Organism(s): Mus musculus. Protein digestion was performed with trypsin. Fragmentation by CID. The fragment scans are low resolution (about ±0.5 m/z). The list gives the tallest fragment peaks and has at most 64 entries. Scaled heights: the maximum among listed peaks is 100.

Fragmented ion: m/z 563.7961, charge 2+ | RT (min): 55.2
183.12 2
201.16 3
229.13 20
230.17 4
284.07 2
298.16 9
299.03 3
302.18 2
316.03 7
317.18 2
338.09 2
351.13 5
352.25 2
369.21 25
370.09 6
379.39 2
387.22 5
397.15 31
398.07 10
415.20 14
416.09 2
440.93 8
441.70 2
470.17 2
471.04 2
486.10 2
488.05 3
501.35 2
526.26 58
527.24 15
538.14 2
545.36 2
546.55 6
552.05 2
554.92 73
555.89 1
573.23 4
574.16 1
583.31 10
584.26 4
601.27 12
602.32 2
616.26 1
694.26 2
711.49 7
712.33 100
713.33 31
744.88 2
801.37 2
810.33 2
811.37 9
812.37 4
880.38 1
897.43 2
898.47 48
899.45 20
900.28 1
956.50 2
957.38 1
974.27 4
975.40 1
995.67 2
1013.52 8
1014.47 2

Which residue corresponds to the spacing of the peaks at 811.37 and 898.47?
The gap comes to 87.10. The residue that fits is serine (S), residue mass 87.03.

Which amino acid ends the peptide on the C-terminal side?
K (lysine).

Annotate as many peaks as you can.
{"y4": 526.26, "y5": 712.33, "y6": 811.37, "y7": 898.47, "y8": 1013.52, "b2": 229.13, "b3": 316.03, "b4": 415.20, "b5": 601.27, "y5-H2O": 694.26, "b3-H2O": 298.16, "b4-H2O": 397.15, "b5-H2O": 583.31, "a2": 201.16, "a4": 387.22, "a5": 573.23, "precursor-H2O(2+)": 554.92, "b4-H2O iso1": 398.07, "b4 iso1": 416.09, "y4 iso1": 527.24, "b5 iso1": 602.32, "y5 iso1": 713.33, "y6 iso1": 812.37, "y7 iso1": 899.45, "y8 iso1": 1014.47}

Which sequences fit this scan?
IDSVWPFEK(+6), 99%

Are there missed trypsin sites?
No, none.